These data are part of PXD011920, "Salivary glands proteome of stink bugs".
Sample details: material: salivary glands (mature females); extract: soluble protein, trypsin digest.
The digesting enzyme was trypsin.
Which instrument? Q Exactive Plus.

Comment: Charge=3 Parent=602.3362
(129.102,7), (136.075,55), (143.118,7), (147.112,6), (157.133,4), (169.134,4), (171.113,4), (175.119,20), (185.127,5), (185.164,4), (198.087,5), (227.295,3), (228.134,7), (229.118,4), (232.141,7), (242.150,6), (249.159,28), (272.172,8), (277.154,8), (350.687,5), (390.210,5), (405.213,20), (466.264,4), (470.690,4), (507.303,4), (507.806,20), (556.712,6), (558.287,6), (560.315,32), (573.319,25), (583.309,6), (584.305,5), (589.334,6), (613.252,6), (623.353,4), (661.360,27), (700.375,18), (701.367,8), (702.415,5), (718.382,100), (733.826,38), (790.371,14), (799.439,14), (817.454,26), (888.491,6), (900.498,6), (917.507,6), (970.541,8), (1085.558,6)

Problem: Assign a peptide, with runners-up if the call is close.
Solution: LYQLALGGTAVGTGLNTR [99%]

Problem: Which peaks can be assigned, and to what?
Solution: imm Y 136.075, int(LG-28) 143.118, int(LA-28) 157.133, int(LG) 171.113, y1 175.119, int(LA) 185.127, int(LN) 228.134, int(QL) 242.150, a2 249.159, b2 277.154, y7-18^2 350.687, y3 390.210, b3 405.213, y5 560.315, b5 589.334, y6 661.360, y7-18 700.375, b6 702.415, y7 718.382, b8-17 799.439, y8 817.454, y9 888.491, b9 917.507, b10-18 970.541, y12-18 1085.558

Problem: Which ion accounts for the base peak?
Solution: m/z 718.382 is y7: the last 7 residues (GTGLNTR), charge 1+.

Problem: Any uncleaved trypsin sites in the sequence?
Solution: No missed sites.

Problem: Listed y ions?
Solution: y1, y3, y5, y6, y7, y8 and y9.